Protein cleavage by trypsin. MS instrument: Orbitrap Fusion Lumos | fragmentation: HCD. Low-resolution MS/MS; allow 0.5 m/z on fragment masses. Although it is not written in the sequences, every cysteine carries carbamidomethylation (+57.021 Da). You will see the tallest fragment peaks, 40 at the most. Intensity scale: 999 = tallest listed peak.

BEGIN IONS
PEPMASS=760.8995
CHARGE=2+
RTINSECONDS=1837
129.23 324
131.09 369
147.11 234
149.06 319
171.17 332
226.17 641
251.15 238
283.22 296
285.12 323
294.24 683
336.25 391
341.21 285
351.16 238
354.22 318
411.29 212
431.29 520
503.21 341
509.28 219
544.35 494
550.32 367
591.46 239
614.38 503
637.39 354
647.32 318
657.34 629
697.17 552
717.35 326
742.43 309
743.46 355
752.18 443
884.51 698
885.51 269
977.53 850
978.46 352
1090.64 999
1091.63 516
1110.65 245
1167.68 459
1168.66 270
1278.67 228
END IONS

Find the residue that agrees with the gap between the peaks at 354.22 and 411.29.
Subtraction gives 57.07, which matches the residue mass of glycine (G) (57.02).

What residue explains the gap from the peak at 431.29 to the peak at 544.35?
The difference is 113.06, which corresponds to leucine or isoleucine (L/I), residue mass 113.08.

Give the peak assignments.
b11 at 1090.64, b10 at 977.53, y8 at 884.51, y2 at 294.24, b2 at 226.17, y13²⁺ at 697.17, y3 at 431.29, b11 M+1 at 1091.63, b12²⁺ at 614.38, y4 at 544.35, y11 at 1167.68, parent-H2O²⁺ at 752.18, b3-H2O at 336.25, b6 at 637.39, b10 M+1 at 978.46, y1-H2O at 129.23, b3 at 354.22, y11 M+1 at 1168.66, y8 M+1 at 885.51, y10 at 1110.65, y1 at 147.11, y12-NH3 at 1278.67, b4 at 411.29

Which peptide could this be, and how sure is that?
KPQGPEPGADIHFK (confidence 0.99)

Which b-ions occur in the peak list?
b2, b3, b4, b6, b10, b11 and b12.